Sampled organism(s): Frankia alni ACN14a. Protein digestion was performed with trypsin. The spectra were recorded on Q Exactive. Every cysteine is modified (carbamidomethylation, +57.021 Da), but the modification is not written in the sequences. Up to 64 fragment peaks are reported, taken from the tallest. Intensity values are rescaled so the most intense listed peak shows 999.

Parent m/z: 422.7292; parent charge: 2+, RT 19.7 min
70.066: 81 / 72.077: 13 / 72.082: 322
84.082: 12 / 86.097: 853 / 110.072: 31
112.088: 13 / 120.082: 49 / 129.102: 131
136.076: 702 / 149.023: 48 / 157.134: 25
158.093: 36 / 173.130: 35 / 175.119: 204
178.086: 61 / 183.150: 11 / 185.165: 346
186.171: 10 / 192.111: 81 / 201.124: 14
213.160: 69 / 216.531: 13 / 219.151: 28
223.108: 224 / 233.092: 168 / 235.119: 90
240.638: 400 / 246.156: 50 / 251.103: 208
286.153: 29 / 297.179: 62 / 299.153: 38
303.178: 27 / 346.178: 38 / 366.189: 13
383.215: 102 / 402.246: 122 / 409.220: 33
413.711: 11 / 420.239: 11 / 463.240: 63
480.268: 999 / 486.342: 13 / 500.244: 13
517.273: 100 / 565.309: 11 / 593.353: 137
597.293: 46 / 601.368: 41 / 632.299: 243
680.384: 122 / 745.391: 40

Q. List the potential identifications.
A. VLDDVQR
Match confidence: confident
Could also be: nothing close

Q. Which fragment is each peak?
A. 175.119 y1+; 303.178 y2+; 402.246 y3+; 517.273 y4+; 632.299 y5+; 745.391 y6+; 213.160 b2+; 158.093 y1-NH3+; 286.153 y2-NH3+; 500.244 y4-NH3+; 185.165 a2+; 72.082 immonium V; 86.097 immonium L/I; 112.088 immonium R-NH3
Likely interfering peptide: YSLPHAR, 2+, precursor 422.23. Ions: 246.156 y2+; 251.103 b2+; 383.215 y3+; 480.268 y4+; 593.353 y5+; 680.384 y6+